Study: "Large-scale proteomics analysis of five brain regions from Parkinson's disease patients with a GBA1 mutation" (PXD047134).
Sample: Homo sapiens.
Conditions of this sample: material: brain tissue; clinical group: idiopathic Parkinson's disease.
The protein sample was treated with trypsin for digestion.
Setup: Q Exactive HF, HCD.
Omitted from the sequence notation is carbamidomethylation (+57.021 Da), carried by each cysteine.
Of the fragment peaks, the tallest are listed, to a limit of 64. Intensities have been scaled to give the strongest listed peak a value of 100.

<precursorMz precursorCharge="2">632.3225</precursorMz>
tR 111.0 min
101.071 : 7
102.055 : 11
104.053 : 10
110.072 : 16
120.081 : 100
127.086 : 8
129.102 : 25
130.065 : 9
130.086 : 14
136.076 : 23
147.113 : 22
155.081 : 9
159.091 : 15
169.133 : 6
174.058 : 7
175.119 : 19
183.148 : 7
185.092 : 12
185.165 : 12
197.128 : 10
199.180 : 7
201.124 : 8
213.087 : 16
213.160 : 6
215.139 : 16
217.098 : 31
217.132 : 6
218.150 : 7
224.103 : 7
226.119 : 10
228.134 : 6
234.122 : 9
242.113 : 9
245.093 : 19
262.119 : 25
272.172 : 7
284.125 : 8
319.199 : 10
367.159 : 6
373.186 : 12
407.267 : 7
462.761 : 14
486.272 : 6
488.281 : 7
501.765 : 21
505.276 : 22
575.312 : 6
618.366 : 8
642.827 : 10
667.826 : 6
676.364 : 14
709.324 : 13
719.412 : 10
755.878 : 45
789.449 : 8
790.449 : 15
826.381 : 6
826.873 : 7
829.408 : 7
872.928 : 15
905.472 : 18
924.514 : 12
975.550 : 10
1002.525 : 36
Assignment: FNPDATIWTAK - 0.99
Modifications: none
Bonds covered: 9 of 10
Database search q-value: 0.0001
Protein match: SH3 and multiple ankyrin repeat domains protein 1 (SHANK1, Q9Y566)
Protein positions: 90-100
Taxon: Homo sapiens
Precursor neutral mass: 1262.630 Da
Fragment matches: y1+ at 147.11 | y2+ at 218.15 | y3+ at 319.20 | y4+ at 505.28 | y5+ at 618.37 | y6+ at 719.41 | y7+ at 790.45 | y8+ at 905.47 | y9+ at 1002.53 | y9++ at 501.77 | b2+ at 262.12 | y1-H2O+ at 129.10 | y1-NH3+ at 130.09 | y2-NH3+ at 201.12 | b2-NH3+ at 245.09 | a2+ at 234.12 | int. PD-CO at 185.09 | int. TI-H2O at 197.13 | int. PD at 213.09 | int. TI at 215.14 | int. PDA at 284.13 | F immonium at 120.08 | W immonium at 159.09